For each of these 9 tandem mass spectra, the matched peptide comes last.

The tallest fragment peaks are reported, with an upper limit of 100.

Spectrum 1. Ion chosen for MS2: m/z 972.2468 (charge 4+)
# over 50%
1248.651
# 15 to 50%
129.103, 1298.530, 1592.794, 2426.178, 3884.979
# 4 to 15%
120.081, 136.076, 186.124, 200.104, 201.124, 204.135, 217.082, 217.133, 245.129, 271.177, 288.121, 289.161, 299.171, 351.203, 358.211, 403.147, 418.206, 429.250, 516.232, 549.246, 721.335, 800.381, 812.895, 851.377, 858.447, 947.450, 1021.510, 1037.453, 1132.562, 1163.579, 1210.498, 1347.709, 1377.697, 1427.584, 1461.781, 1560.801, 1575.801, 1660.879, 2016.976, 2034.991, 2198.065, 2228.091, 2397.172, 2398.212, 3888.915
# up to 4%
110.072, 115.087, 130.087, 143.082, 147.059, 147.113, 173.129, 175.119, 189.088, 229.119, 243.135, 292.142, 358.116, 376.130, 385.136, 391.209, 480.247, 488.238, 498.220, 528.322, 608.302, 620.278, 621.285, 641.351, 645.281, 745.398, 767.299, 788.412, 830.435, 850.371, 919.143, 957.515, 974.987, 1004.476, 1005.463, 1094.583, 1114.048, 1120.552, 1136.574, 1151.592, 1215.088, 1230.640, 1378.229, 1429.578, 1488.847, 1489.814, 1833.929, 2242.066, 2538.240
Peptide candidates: {"AAGVKEEDFGKPFIAVC[+71.0371]NSYIDIVPGHVHLQEFGK": 0.90}
Species: Bacillus subtilis
Peak annotations: 110.07 [immonium H], 115.09 [a2], 120.08 [immonium F], 129.10 [y1-H2O], 130.09 [y1-NH3], 136.08 [immonium Y], 143.08 [b2], 147.11 [y1], 186.12 [y2-H2O], 200.10 [b3], 201.12 [internal-ID-CO], 204.14 [y2], 217.13 [internal-PF-CO], 229.12 [internal-ID], 245.13 [internal-PF], 271.18 [a4], 292.14 [internal-PGH], 299.17 [b4], 351.20 [y3], 358.12 [internal-C[+71.0371]NS-H2O], 358.21 [internal-PFI], 376.13 [internal-C[+71.0371]NS], 391.21 [internal-VPGH], 429.25 [internal-PFIA], 480.25 [y4], 528.32 [internal-PFIAV], 608.30 [y5], 641.35 [internal-PGHVHL], 745.40 [b14++], 788.41 [y14++], 800.38 [b8], 830.44 [b16++], 858.45 [y7], 947.45 [b9], 957.52 [y8], 1004.48 [b10], 1094.58 [y9], 1114.05 [y19++], 1132.56 [b11], 1151.59 [y10], 1163.58 [y20++], 1230.64 [y11-H2O], 1248.65 [y11], 1347.71 [y12], 1377.70 [y24++], 1461.78 [y26-NH3++], 1560.80 [b15], 1575.80 [y14], 1592.79 [y28-NH3++], 1833.93 [b17], 2016.98 [b19-H2O], 2034.99 [b19], 2198.07 [b20], 2397.17 [y21], 2426.18 [b22]

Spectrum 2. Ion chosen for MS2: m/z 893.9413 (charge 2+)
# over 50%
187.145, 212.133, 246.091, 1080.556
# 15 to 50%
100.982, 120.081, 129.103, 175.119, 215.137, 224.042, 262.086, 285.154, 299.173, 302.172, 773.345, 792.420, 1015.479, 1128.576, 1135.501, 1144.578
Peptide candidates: {"M(ox)NIGQVLELHMGMAAR": 0.90}
Elemental formula: C74H127N23O22S3; Species: Bacillus subtilis; Stretches of unproven order: M1-N2, I3-V6, E8-L9, H10-A15
Peak annotations: 175.12 [y1], 262.09 [b2], 285.15 [internal-NIG], 299.17 [internal-IGQ], 773.35 [y7], 1015.48 [y9], 1128.58 [y10]

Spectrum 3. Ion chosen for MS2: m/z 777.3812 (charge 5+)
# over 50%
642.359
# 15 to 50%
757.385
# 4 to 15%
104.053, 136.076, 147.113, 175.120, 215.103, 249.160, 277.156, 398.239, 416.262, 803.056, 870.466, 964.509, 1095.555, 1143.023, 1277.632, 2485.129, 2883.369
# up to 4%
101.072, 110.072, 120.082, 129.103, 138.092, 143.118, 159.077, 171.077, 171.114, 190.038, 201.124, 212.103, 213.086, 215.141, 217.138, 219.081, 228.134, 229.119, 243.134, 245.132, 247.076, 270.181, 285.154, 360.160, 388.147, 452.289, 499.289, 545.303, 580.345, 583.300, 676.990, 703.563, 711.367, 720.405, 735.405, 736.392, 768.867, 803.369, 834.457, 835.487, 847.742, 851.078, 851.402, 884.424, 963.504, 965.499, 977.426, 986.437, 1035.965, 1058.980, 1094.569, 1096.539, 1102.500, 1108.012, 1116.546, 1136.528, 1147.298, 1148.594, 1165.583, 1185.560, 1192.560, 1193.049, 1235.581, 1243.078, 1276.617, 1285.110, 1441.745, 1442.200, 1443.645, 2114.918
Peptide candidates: {"LGVQTVAVDSYEHAPAMQVAHNSYVVDMLDPEQIR": 0.90}
Elemental formula: C169H264N46O55S2; Species: Bacillus subtilis; Stretches of unproven order: L1-G2, V6-Y24, D27-M28, Q33-I34
Peak annotations: 101.07 [immonium Q], 104.05 [immonium M], 110.07 [immonium H], 136.08 [immonium Y], 143.12 [a2], 171.11 [b2], 175.12 [y1], 201.12 [internal-TV], 213.09 [internal-DP], 215.10 [internal-VD], 217.14 [internal-ML-CO], 219.08 [internal-DM-CO], 228.13 [internal-VQ], 229.12 [internal-LD], 245.13 [internal-ML], 247.08 [internal-DM], 270.18 [b3], 285.15 [internal-GVQ], 360.16 [internal-DML], 398.24 [b4], 416.26 [y3], 499.29 [b5], 545.30 [y4], 580.35 [b6-H2O], 642.36 [y5], 757.39 [y6], 870.47 [y7], 1116.55 [y9], 1276.62 [b24-NH3++], 1285.11 [b24++]

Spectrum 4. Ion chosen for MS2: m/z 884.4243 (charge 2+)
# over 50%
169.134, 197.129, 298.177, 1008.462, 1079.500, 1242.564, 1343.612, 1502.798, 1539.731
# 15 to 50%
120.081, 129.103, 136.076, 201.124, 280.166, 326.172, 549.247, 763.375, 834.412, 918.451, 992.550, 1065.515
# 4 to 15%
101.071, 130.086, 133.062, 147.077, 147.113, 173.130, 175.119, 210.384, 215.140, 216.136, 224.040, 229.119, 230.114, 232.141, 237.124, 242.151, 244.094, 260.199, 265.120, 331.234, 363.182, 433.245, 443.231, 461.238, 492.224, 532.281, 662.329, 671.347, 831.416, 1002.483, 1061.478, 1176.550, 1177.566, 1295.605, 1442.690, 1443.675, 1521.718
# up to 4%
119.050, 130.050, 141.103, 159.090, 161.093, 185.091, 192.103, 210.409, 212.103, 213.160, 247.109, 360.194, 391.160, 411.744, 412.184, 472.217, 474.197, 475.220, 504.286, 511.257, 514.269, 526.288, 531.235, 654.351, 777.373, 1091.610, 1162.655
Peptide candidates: {"DIPVTYAC[+71.0371]ATLGEMGR": 0.90}
Species: Bacillus subtilis
Peak annotations: 136.08 [immonium Y], 169.13 [internal-PV-CO], 175.12 [y1], 197.13 [internal-PV], 201.12 [a2], 215.14 [internal-TL], 229.12 [b2], 232.14 [y2], 237.12 [internal-TY-CO], 247.11 [internal-TY-H2O], 265.12 [internal-TY], 298.18 [a3], 326.17 [b3], 363.18 [y3], 461.24 [internal-PVTY], 492.22 [y4], 526.29 [b5], 531.24 [y5-H2O], 532.28 [internal-PVTYA], 549.25 [y5], 662.33 [y6], 671.35 [b6-H2O], 763.38 [y7], 834.41 [y8], 1008.46 [y9], 1079.50 [y10], 1242.56 [y11], 1343.61 [y12], 1442.69 [y13], 1521.72 [y14-H2O], 1539.73 [y14]

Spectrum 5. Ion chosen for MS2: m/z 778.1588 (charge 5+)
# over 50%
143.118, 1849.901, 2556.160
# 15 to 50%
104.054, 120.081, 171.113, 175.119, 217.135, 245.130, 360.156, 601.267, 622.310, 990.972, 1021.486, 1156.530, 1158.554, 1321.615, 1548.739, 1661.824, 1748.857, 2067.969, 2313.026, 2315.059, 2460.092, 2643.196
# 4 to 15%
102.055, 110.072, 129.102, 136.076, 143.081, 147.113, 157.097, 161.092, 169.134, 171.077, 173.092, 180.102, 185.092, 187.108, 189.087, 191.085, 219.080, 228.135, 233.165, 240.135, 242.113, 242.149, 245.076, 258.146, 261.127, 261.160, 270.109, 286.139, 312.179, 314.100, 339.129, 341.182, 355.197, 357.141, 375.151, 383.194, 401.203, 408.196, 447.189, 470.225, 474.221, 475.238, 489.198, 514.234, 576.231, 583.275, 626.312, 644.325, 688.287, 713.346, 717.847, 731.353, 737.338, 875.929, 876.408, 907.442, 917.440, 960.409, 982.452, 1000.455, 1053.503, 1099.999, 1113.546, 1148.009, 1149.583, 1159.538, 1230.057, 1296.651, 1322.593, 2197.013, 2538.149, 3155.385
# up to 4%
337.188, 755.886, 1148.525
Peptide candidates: {"GLSTADVSPNGIMSPFDESMTSLNLYHNGIDFYHR isolated at M+1": 0.90}
Elemental formula: C170H253N45O56S2; Stretches of unproven order: G1-L2, T4-V7, P9-M13, G29-I30
Peak annotations: 102.06 [immonium E], 104.05 [immonium M], 110.07 [immonium H], 120.08 [immonium F], 136.08 [immonium Y], 143.12 [a2], 157.10 [internal-SP-CO], 161.09 [internal-ST-CO], 171.08 [internal-ST-H2O], 171.11 [b2], 173.09 [internal-TA], 175.12 [y1], 185.09 [internal-SP], 187.11 [internal-VS], 189.09 [internal-ST], 191.09 [internal-MS-CO], 217.14 [internal-IM-CO], 219.08 [internal-MS], 228.14 [internal-LN], 240.14 [b3-H2O], 245.08 [internal-DE], 245.13 [internal-IM], 258.15 [b3], 286.14 [internal-ADV], 312.18 [y2], 341.18 [b4-H2O], 360.16 [internal-PFD], 375.15 [internal-STAD], 447.19 [internal-SPFD], 475.24 [y3], 489.20 [internal-PFDE], 576.23 [internal-PFDES], 622.31 [y4], 626.31 [b7-H2O], 644.33 [b7], 713.35 [b8-H2O], 717.85 [y11++], 731.35 [b8], 737.34 [y5], 907.44 [y7], 982.45 [b11-NH3], 990.97 [y16++], 1021.49 [y8], 1148.01 [y19-NH3++], 1156.53 [y19++], 1158.55 [y9], 1230.06 [y20++], 1321.62 [y10], 1548.74 [y12], 1661.82 [y13], 1748.86 [y14], 1849.90 [y15], 2067.97 [y17], 2197.01 [y18], 2538.15 [y21-H2O], 2556.16 [y21], 2643.20 [y22]

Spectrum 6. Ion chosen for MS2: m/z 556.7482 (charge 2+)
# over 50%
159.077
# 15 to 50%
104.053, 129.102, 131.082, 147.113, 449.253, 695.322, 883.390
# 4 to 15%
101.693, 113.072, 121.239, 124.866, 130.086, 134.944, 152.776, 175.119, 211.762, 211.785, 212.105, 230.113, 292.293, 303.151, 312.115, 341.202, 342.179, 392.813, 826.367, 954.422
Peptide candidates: {"TGAGMMDC[+71.0371]KK": 0.90}
Species: Bacillus subtilis
Peak annotations: 104.05 [immonium M], 129.10 [y1-H2O], 130.09 [y1-NH3], 131.08 [a2], 147.11 [y1], 159.08 [b2], 212.11 [b3-H2O], 230.11 [b3], 303.15 [internal-C[+71.0371]K], 449.25 [y3], 695.32 [y5], 826.37 [y6], 883.39 [y7], 954.42 [y8]

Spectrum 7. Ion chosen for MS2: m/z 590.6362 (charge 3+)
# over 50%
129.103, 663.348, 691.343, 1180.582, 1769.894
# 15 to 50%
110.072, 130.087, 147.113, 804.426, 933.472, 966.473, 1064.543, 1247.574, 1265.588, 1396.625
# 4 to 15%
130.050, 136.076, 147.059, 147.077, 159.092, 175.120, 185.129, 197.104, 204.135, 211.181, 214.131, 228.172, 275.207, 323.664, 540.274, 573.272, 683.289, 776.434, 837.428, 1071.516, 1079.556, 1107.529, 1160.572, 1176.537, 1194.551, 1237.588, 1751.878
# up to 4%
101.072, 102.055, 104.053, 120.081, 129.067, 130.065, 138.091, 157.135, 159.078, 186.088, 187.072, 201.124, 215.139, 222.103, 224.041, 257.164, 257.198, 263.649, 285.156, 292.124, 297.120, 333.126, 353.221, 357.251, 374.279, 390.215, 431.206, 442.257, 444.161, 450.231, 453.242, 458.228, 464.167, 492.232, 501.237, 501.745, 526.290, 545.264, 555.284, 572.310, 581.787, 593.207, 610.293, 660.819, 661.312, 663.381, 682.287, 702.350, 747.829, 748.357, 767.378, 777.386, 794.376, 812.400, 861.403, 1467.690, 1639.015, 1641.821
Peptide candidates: {"GRPGWHIEC[+71.0371]SAMVKK": 0.90}
Species: Bacillus subtilis
Peak annotations: 102.06 [immonium E], 104.05 [immonium M], 110.07 [immonium H], 129.10 [y1-H2O], 130.09 [y1-NH3], 147.11 [y1], 159.08 [internal-SA], 159.09 [immonium W], 197.10 [b2-NH3], 214.13 [b2], 228.17 [internal-VK], 257.20 [y2-H2O], 275.21 [y2], 333.13 [internal-C[+71.0371]SA], 357.25 [y3-NH3], 374.28 [y3], 458.23 [b8-H2O++], 464.17 [internal-C[+71.0371]SAM], 540.27 [y9++], 545.26 [b9-H2O++], 663.35 [a6], 663.38 [y6], 691.34 [b6], 748.36 [b13++], 776.43 [a7], 804.43 [b7], 812.40 [b14++], 837.43 [y7], 933.47 [b8], 966.47 [y8], 1079.56 [y9], 1107.53 [b9], 1176.54 [b10-H2O], 1194.55 [b10], 1237.59 [a11], 1247.57 [b11-H2O], 1265.59 [b11], 1396.63 [b12], 1769.89 [p]

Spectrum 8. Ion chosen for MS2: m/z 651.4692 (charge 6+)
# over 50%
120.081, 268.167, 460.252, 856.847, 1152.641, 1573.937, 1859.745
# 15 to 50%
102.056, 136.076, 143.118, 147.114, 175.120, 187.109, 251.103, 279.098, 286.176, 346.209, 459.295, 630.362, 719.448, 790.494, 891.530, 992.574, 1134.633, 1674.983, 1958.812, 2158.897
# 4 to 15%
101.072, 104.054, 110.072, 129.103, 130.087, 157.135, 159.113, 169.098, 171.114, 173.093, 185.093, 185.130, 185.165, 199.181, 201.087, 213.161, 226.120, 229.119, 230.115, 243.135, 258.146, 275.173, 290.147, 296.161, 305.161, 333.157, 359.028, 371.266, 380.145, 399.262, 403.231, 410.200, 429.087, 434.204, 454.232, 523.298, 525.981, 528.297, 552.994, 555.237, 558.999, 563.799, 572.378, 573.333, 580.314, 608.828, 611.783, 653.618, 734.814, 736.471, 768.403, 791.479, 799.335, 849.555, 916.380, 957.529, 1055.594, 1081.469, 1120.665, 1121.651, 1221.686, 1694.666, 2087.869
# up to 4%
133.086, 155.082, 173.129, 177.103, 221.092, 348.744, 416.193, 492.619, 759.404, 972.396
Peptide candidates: {"EREAGNDEAHLMDEDFVEALEYGMPPTGGLGIGIDR": 0.99}
Elemental formula: C166H255N45O60S2; Species: Bacillus subtilis; Stretches of unproven order: E1-A9, M12-D13, L20-M24, P26-L30
Peak annotations: 102.06 [a1], 104.05 [immonium M], 110.07 [immonium H], 120.08 [immonium F], 136.08 [immonium Y], 143.12 [internal-GL-CO], 157.14 [internal-AL-CO], 171.11 [internal-GL], 173.09 [internal-EA-CO], 175.12 [y1], 185.13 [internal-AL], 201.09 [internal-EA], 221.09 [internal-YG], 229.12 [internal-VE], 243.14 [internal-LE], 290.15 [y2], 296.16 [internal-PPT], 403.23 [y3], 460.25 [y4], 528.30 [y11++], 555.24 [b10++], 573.33 [y5], 611.78 [b11++], 630.36 [y6], 653.62 [b17+++], 734.81 [b13++], 799.34 [b14++], 856.85 [b15++], 972.40 [b9], 1055.59 [y11], 1134.63 [y12-H2O], 1152.64 [y12], 1694.67 [b15-H2O], 1859.75 [b16], 1958.81 [b17], 2087.87 [b18], 2158.90 [b19]

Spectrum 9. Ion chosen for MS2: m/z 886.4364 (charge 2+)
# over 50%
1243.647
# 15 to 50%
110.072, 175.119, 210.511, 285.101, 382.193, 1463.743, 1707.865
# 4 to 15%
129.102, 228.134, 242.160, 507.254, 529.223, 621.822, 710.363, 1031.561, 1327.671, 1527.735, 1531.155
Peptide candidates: {"IMHM[+15.9949]PDLQVAATC[+71.0371]VR": 0.90}
Species: Bacillus subtilis
Peak annotations: 110.07 [immonium H], 175.12 [y1], 228.13 [internal-QV], 285.10 [internal-HM[+15.9949]], 382.19 [b3], 529.22 [b4], 1031.56 [y9], 1243.65 [y11], 1463.74 [y13-CH4SO], 1527.74 [y13]

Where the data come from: Biological source: Bacillus subtilis subsp. subtilis str. 168. Enzyme used for proteolysis: trypsin. Spectra from Q Exactive.